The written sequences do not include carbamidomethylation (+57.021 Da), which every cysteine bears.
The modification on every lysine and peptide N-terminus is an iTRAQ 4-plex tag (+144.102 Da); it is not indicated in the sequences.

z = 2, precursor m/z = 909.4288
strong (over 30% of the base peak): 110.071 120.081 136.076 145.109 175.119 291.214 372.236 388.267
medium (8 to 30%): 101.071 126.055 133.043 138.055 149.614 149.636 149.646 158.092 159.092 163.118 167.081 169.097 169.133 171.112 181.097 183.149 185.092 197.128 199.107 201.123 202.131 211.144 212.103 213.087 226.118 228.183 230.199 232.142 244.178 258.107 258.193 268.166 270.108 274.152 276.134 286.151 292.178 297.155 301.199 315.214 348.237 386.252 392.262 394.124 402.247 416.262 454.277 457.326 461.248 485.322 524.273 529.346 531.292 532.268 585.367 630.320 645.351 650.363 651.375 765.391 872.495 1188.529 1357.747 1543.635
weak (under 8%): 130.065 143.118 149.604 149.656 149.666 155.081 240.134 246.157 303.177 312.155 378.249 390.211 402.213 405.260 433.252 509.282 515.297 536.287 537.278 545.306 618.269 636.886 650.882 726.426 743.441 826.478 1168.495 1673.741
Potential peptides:
1. LQEDYDMESLFQR (very strong)
PTMs: only the fixed ones
Monoisotopic mass: 1816.8423 Da
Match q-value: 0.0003
Protein: Leukocyte elastase inhibitor (Serpinb9, O08797)
Location: 274-286
Precursor neutral mass: 1816.843 Da
Fragment assignments:
175.12 → y1
303.18 → y2
650.36 → y5
390.21 → y6++
1188.53 → y9
258.19 → b1
386.25 → b2
515.30 → b3
630.32 → b4
1168.50 → b8
158.09 → y1-NH3
286.15 → y2-NH3
1543.64 → y12-NH3
230.20 → a1
394.12 → int DYD
101.07 → immonium Q
120.08 → immonium F
136.08 → immonium Y
145.11 → intact tag

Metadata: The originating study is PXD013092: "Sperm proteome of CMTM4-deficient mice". The sample is from Mus musculus. The sample: material: sperm; itraq mix: Cmtm4 knockout and wild type. Protein cleavage by trypsin. Instrument = Q Exactive.